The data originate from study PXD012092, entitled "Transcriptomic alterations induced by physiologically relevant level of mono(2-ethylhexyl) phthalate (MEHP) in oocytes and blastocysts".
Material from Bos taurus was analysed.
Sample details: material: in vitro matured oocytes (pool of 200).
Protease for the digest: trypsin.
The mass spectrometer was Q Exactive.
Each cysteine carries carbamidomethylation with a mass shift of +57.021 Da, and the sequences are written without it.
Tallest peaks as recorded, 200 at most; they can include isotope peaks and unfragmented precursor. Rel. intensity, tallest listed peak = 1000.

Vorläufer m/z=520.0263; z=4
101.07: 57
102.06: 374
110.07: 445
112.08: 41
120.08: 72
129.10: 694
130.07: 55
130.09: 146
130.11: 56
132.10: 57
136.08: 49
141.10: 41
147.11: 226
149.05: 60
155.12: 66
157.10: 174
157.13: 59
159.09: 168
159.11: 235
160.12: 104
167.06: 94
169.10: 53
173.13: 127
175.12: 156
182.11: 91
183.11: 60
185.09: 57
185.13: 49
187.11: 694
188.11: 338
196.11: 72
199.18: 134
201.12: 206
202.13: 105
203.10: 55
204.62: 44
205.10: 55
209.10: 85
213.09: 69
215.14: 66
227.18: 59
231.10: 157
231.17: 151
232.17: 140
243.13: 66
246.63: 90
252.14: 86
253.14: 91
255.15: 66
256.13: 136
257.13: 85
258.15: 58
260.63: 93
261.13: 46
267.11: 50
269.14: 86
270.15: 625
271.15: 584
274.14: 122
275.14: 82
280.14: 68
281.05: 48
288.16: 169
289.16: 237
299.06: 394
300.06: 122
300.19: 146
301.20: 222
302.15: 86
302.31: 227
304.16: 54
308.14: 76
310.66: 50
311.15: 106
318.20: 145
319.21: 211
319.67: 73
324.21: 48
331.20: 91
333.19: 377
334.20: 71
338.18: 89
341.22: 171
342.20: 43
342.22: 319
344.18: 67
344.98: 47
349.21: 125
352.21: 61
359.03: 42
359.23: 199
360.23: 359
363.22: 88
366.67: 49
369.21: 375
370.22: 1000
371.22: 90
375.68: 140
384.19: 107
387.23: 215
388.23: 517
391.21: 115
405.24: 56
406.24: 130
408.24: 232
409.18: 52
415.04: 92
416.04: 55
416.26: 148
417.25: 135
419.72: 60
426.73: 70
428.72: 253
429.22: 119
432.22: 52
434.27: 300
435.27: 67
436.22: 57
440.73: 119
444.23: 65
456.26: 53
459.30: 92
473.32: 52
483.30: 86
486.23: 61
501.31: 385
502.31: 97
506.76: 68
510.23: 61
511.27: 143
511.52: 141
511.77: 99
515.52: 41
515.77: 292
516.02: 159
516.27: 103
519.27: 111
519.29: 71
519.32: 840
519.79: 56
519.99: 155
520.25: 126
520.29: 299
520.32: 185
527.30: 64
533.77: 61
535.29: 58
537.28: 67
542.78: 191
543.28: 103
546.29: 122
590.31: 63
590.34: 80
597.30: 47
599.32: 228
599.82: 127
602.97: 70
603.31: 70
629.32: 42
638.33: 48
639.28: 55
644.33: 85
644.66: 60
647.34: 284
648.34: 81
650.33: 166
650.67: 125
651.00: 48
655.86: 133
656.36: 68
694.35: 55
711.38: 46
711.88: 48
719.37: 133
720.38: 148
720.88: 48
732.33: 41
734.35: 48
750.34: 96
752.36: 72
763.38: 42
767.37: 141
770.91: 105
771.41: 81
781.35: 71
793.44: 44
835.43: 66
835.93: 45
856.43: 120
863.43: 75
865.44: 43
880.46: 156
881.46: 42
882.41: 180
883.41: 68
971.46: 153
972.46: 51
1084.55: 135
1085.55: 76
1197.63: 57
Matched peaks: 102.06 -> E immonium, 110.07 -> H immonium, 129.10 -> y1-H2O, 130.09 -> y1-NH3, 130.11 -> y1-H2O 13C, 147.11 -> y1, 159.09 -> W immonium, 196.11 -> b4-NH3^2, 204.62 -> b4^2, 260.63 -> b5-NH3^2, 261.13 -> b5-NH3^2 13C, 269.14 -> b5^2, 280.14 -> internal AAH, 310.66 -> b6-H2O^2, 311.15 -> b6-NH3^2, 319.67 -> b6^2, 333.19 -> y2, 334.20 -> y2 13C, 342.20 -> internal ILD, 344.18 -> internal TEI, 375.68 -> b7-NH3^2, 384.19 -> b7^2, 391.21 -> b4-NH3, 408.24 -> b4, 409.18 -> internal AAHE, 419.72 -> y6-H2O^2, 428.72 -> y6^2, 429.22 -> y6^2 13C, 432.22 -> b8-NH3^2, 440.73 -> b8^2, 444.23 -> y3-H2O, 486.23 -> y7^2, 510.23 -> internal DHEK, 515.52 -> prec-H2O^4, 515.77 -> prec-NH3^4, 516.02 -> prec-NH3^4 13C, 516.27 -> prec-NH3^4 13C2, 533.77 -> y8-H2O^2, 537.28 -> b5, 542.78 -> y8^2, 543.28 -> y8^2 13C, 590.31 -> y9-H2O^2, 590.34 -> y4, 599.32 -> y9^2, 599.82 -> y9^2 13C, 602.97 -> y14^3, 603.31 -> y14^3 13C, 638.33 -> b6, 644.33 -> b16^3, 644.66 -> b16^3 13C, 650.33 -> y16^3, 655.86 -> y10^2, 656.36 -> y10^2 13C, 711.38 -> y11-H2O^2, 711.88 -> y11-H2O^2 13C, 719.37 -> y5, 720.38 -> y11^2, 720.88 -> y11^2 13C, 750.34 -> b7-NH3, 767.37 -> b7, 770.91 -> y12^2, 771.41 -> y12^2 13C, 835.43 -> y13^2, 835.93 -> y13^2 13C, 856.43 -> y6, 863.43 -> b8-NH3, 880.46 -> b8, 881.46 -> b8 13C, 971.46 -> y7, 972.46 -> y7 13C, 1084.55 -> y8, 1085.55 -> y8 13C, 1197.63 -> y9
First choice: KAAHETEIILDHEKEWK
Reliability: 99%
Mods: none | Chemical formula: C93H145N25O29 | Theoretical neutral mass: 2076.0640 Da | Matched intensity: 33% | Backbone bonds with an ion: 14 of 16 | Organism: Bos taurus | Neutral mass: 2076.076 Da | Order not fixed by the main ion series: K14-E15